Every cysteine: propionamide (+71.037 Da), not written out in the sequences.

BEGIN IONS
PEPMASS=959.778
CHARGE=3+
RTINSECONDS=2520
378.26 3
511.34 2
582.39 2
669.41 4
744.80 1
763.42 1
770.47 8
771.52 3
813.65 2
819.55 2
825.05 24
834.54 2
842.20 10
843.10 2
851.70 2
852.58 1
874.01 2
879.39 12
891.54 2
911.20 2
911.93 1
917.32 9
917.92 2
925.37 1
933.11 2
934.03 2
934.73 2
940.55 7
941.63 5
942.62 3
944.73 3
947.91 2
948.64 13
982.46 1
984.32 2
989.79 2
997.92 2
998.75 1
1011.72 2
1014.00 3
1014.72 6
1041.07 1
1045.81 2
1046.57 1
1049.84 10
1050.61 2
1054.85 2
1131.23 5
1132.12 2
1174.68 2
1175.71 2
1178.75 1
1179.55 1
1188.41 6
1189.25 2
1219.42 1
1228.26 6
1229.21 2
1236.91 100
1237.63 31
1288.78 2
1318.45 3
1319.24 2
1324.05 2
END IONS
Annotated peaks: 669.41 is y7, 770.47 is y8, 940.55 is y10, 1011.72 is y11, 842.20 is y17++, 891.54 is y18++, 948.64 is y19++, 1014.00 is y20++, 1049.84 is y21++, 1131.23 is y22++, 1188.41 is y23++, 1236.91 is y24++, 825.05 is y24+++, 1318.45 is y25++, 879.39 is y25+++, 917.32 is y26+++, 1054.85 is b20++, 378.26 is a4, 771.52 is y8 13C, 941.63 is y10 13C
Possible identities:
1. GANYPNYAMNVGHQGEYAGITSAAHAGR [0.99]
Modifications: none | Theoretical neutral mass: 2876.3049 Da | Share of listed intensity explained: 67% | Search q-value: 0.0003 | Neutral mass: 2876.312 Da

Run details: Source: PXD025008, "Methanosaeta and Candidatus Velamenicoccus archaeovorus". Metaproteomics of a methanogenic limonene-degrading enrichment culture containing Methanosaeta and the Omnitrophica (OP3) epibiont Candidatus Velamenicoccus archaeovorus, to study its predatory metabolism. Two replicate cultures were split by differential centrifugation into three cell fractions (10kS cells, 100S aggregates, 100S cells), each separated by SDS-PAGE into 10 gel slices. Conditions of this sample: run type: fraction series; organism: Methanosaeta and Candidatus Velamenicoccus archaeovorus (enrichment culture); material: cells; medium: methanogenic medium with limonene as carbon source; fraction: gel slice 10. Proteins were cut into peptides with trypsin. The instrument was LTQ Orbitrap Velos, and the fragmentation method was CID. MS2 resolution: low (0.5 m/z tolerance).